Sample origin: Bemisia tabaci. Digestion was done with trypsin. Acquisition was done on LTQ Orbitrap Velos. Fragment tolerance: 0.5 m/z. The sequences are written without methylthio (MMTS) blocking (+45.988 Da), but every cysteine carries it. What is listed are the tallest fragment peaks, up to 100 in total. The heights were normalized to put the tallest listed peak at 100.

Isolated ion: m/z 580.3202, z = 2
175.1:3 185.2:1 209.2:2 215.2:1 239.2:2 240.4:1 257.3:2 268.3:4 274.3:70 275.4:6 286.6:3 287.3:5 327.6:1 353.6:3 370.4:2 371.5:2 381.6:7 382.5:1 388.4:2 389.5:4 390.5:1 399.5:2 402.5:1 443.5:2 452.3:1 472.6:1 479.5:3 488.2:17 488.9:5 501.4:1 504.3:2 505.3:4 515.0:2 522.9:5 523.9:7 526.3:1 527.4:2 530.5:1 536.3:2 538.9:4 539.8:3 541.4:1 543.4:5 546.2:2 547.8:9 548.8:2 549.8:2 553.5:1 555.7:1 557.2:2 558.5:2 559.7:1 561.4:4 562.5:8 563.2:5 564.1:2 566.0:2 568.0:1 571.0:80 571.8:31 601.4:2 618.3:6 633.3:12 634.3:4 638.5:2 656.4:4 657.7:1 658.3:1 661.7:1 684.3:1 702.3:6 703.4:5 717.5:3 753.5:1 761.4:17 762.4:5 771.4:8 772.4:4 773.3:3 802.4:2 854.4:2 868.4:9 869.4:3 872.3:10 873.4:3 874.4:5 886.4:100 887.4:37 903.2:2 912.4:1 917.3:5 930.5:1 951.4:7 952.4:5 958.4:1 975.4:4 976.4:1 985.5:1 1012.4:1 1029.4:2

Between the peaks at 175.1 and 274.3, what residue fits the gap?
Peak-to-peak difference 99.2; matches valine (V), residue mass 99.1.

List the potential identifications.
IATIKEDDVR
Probability: 99%
Alternative assignments: -

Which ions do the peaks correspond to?
m/z 175.1: y1
m/z 274.3: y2
m/z 488.2: y8^2
m/z 504.3: y4
m/z 527.4: b5
m/z 571.0: p-H2O^2
m/z 633.3: y5
m/z 634.3: y5 M+1
m/z 656.4: b6
m/z 761.4: y6
m/z 762.4: y6 M+1
m/z 771.4: b7
m/z 772.4: b7 M+1
m/z 868.4: b8-H2O
m/z 874.4: y7
m/z 886.4: b8
m/z 887.4: b8 M+1
m/z 975.4: y8
m/z 976.4: y8 M+1
m/z 1029.4: y9-NH3